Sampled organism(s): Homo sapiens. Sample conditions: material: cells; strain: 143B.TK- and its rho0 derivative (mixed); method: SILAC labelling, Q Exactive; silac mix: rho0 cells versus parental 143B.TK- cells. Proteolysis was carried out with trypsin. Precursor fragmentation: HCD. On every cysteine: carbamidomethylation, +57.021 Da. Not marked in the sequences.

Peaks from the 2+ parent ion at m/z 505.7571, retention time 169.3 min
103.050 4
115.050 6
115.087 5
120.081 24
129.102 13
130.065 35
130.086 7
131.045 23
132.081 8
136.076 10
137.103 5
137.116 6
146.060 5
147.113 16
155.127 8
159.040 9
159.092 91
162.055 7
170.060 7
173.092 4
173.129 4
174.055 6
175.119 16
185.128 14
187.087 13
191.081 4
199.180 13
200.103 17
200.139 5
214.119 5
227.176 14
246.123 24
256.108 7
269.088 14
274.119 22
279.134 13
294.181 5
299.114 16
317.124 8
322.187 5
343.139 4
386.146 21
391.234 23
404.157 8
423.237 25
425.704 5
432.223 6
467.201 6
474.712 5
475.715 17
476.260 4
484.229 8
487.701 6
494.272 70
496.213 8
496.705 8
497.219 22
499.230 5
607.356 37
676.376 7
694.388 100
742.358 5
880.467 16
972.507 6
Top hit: [+43.0058]-SWSLATFR (0.99)
Modified residues: carbamylation on the N-terminus
Calculated monoisotopic mass: 1009.4981 Da
Mass error: +1.5 ppm
Intensity explained: 59%
Bond coverage: 7 of 7
Species: Homo sapiens
Precursor neutral mass: 1009.500 Da
Order not shown by the fragments: none
Fragment ions:
y1	175.119
y2	322.187
y3	423.237
y4	494.272
y5	607.356
y6	694.388
y7	880.467
b1	131.045
b2	317.124
b3	404.157
y4-H2O	476.260
y6-H2O	676.376
y7-NH3++	432.223
b2-H2O	299.114
b3-H2O	386.146
b4-H2O	499.230
a1	103.050
int(AT)	173.092
int(LA)	185.128
int(WS-CO)	246.123
int(WS-H2O)	256.108
int(WS)	274.119
imm F	120.081
imm W	159.092